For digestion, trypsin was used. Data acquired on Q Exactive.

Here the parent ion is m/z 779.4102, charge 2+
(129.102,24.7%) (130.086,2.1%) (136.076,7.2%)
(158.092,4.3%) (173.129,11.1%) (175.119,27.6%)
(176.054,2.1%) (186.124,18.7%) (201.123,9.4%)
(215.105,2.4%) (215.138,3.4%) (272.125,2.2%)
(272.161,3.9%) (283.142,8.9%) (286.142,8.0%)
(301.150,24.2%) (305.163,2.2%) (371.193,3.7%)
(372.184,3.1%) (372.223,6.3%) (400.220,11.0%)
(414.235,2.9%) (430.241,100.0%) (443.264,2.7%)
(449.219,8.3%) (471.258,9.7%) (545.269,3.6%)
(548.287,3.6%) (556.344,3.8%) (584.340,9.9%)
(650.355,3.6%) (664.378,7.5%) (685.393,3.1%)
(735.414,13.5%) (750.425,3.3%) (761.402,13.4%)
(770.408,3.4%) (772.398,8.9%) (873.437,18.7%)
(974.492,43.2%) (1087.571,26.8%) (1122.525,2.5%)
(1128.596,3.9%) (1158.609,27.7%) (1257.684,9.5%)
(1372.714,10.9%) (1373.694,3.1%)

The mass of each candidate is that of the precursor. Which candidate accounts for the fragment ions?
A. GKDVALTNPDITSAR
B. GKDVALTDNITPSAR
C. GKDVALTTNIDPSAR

Option C. Matched b and y ions by option: 13 for A, 15 for B and 17 for C.

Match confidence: fairly confident
Fragment ions: y1 at 175.119, y4 at 430.241, y5 at 545.269, y7 at 772.398, y8 at 873.437, y9 at 974.492, y10 at 1087.571, y11 at 1158.609, y12 at 1257.684, y13 at 1372.714, b2 at 186.124, b3 at 301.150, b4 at 400.220, b5 at 471.258, b6 at 584.340, b7 at 685.393, b11 at 1128.596, y1-NH3 at 158.092, b3-H2O at 283.142, a4 at 372.223, a5 at 443.264, a6 at 556.344, parent-H2O++ at 770.408, internal-DV at 215.105, internal-LT at 215.138, internal-DVA at 286.142, internal-KDVA at 414.235